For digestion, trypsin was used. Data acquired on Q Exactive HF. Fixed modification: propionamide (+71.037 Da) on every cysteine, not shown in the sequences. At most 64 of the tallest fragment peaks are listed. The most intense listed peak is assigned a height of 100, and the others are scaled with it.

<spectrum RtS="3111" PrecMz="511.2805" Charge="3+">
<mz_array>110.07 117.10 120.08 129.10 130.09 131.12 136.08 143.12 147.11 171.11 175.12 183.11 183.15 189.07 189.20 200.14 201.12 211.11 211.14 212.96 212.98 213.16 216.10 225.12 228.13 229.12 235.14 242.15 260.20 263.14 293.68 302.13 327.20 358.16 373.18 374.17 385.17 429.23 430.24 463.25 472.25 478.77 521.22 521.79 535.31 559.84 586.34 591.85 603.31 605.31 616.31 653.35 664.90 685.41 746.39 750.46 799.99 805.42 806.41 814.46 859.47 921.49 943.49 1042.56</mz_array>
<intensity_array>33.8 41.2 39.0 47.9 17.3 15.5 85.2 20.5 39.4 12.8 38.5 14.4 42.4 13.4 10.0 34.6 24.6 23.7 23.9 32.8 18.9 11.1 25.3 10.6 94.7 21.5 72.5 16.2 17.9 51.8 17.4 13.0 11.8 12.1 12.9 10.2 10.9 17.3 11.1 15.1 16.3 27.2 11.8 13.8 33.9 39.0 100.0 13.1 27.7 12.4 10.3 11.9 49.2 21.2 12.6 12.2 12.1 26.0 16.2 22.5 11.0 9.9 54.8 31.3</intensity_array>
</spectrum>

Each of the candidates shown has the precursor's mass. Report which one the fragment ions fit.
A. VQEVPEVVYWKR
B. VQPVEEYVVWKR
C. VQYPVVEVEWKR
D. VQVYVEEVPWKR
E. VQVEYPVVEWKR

D - VQVYVEEVPWKR. The matched b and y ions number 2 for A, 2 for B, 2 for C, 12 for D and 4 for E.

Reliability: confident
Peak identities: {"Imm-Y": 136.08, "y1+": 175.12, "a2+": 200.14, "b2-NH3+": 211.11, "b2+": 228.13, "y4++": 293.68, "b3+": 327.20, "int VEE": 358.16, "y7-H2O++": 463.25, "y7++": 472.25, "int YVEE": 521.22, "y8++": 521.79, "y4+": 586.34, "y9++": 603.31, "y5+": 685.41, "y6+": 814.46, "y7+": 943.49, "y8+": 1042.56}